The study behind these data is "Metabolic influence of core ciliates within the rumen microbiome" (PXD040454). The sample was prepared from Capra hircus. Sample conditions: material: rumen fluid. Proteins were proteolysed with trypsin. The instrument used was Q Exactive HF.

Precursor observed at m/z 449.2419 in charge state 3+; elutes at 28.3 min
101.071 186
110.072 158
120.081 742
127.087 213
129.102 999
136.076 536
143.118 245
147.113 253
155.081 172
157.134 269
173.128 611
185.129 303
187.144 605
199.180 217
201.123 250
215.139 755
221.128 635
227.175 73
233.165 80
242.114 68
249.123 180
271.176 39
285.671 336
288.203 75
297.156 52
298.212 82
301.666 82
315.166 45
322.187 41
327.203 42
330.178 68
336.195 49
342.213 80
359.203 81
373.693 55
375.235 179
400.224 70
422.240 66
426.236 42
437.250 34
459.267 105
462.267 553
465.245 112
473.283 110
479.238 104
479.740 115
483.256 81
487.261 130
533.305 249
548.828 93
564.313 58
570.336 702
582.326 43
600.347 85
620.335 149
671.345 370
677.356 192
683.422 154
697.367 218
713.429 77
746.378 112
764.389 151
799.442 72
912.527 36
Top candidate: GPSLAGVSGSASSIR
Match probability: 99%
Not ruled out: n/a
Monoisotopic mass: 1344.6997 Da | Precursor mass error: +3.1 ppm | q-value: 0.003 | Precursor neutral mass: 1344.704 Da
Matched peaks:
* 288.203 = y2
* 375.235 = y3
* 462.267 = y4
* 533.305 = y5
* 620.335 = y6
* 677.356 = y7
* 764.389 = y8
* 155.081 = b2
* 242.114 = b3
* 426.236 = b5
* 483.256 = b6
* 582.326 = b7
* 271.176 = y2-NH3
* 301.666 = y6-H2O 2+
* 330.178 = y7-H2O 2+
* 746.378 = y8-H2O
* 373.693 = y8-H2O 2+
* 487.261 = y11-H2O 2+
* 465.245 = b6-H2O
* 564.313 = b7-H2O
* 127.087 = a2
* 315.166 = internal-AGVS